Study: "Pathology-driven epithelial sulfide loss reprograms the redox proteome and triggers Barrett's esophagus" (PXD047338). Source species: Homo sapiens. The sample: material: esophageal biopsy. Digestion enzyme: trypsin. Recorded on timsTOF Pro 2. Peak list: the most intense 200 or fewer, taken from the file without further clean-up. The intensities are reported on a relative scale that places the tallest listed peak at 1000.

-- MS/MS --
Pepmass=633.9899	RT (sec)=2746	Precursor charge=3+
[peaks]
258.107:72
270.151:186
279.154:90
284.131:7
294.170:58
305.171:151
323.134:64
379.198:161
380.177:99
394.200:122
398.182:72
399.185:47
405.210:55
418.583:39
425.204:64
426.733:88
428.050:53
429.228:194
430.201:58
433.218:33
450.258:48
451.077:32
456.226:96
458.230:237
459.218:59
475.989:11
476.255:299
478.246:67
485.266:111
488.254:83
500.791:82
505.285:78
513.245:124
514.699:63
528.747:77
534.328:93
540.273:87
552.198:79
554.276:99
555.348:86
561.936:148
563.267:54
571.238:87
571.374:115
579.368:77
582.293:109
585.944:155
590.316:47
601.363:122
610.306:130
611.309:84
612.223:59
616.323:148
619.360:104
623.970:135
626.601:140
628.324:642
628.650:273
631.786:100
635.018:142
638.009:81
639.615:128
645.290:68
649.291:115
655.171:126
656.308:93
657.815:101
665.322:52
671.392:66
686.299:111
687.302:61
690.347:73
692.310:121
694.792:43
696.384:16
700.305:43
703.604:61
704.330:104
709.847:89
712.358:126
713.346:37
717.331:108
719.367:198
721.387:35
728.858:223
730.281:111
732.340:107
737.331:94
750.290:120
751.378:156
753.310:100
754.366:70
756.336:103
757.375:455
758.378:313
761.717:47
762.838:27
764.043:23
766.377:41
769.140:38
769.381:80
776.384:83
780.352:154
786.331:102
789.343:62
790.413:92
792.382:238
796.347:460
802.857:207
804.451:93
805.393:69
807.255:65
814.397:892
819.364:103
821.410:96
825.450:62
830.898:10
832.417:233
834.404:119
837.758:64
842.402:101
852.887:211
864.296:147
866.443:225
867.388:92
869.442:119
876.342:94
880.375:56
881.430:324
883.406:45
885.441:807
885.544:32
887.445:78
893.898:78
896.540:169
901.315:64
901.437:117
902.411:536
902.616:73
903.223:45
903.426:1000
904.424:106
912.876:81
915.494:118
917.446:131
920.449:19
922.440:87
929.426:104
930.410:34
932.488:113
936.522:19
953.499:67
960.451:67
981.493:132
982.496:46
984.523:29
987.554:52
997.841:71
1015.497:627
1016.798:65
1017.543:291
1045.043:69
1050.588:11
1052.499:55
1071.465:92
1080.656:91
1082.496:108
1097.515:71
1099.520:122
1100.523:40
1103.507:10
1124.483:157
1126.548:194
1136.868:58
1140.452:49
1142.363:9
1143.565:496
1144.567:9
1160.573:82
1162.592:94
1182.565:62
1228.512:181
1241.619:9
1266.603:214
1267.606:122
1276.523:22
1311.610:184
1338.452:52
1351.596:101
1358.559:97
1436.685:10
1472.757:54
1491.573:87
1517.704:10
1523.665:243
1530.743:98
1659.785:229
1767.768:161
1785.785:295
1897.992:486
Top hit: none found
Measured neutral mass: 1898.948 Da